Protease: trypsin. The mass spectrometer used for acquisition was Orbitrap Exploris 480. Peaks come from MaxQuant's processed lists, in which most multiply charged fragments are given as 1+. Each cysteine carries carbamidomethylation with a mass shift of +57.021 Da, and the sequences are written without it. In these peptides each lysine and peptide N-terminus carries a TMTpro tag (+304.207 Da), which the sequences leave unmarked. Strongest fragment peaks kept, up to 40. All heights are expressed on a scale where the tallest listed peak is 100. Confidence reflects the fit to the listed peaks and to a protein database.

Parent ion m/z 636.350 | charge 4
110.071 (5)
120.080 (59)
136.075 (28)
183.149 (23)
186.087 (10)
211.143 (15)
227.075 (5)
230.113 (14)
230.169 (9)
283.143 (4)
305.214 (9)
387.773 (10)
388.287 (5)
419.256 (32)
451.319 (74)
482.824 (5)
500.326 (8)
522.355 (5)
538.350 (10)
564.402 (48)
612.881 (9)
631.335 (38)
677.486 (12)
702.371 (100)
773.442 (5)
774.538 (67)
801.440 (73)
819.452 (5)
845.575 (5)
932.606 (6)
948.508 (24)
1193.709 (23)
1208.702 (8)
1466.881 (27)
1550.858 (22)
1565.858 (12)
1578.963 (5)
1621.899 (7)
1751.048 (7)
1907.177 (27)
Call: NPDAVFYGGAEGQSAPLLK
Confidence: confident, 99%
Molecular formula: C103[13C]14H182N24[15N]4O34; Matched intensity: 74%; Bonds covered: 11 of 18; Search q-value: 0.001; Measured neutral mass: 2541.371 Da; Order taken from the database: P2-D3, Y7-Q13
Peak labels: 451.319 y1, 564.402 y2, 677.486 y3, 774.538 y4, 387.773 y4(2+), 845.575 y5, 932.606 y6, 419.256 b1, 631.335 b3, 702.371 b4, 801.440 b5, 948.508 b6, 773.442 a5, 183.149 int. PL-CO, 186.087 int. GQ, 211.143 int. PL, 120.080 imm F, 136.075 imm Y, 305.214 intact tag